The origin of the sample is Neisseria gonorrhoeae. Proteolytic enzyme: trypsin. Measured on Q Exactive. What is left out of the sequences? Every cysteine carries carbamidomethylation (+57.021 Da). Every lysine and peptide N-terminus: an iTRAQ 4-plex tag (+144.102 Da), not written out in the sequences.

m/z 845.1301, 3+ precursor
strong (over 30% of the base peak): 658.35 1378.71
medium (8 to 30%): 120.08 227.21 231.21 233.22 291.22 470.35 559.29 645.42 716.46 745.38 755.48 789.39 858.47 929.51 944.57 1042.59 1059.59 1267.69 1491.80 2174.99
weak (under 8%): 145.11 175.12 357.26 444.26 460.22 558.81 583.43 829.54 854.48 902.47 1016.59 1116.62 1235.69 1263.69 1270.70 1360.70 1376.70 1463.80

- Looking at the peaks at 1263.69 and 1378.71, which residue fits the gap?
  The residue mass of aspartate (D) is 115.03, which matches the gap of 115.02.

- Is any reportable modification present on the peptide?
  Yes, as follows: deamidation on N7.

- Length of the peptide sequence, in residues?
  21 residues.

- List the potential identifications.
  LKDALDN(+0.98)GFDILALSPGISER
How sure: 99%

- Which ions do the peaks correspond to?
  imm(F) = 120.08, tag ion = 145.11, y1+ = 175.12, b8++ = 558.81, b3+ = 645.42, y6+ = 658.35, b4+ = 716.46, y7+ = 745.38, b5+ = 829.54, y8+ = 858.47, y9+ = 929.51, b6+ = 944.57, y10+ = 1042.59, b7+ = 1059.59, b8+ = 1116.62, a9+ = 1235.69, b9+ = 1263.69, y12+ = 1270.70, b10-H2O+ = 1360.70, b10+ = 1378.71, a11+ = 1463.80, b11+ = 1491.80

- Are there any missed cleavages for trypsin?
  Cleavage was missed after K2, for a total of 1.

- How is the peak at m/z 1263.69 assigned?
  The peak at m/z 1263.69 is the ion b9+, which here means the first 9 residues (LKDALDNGF), charge 1+.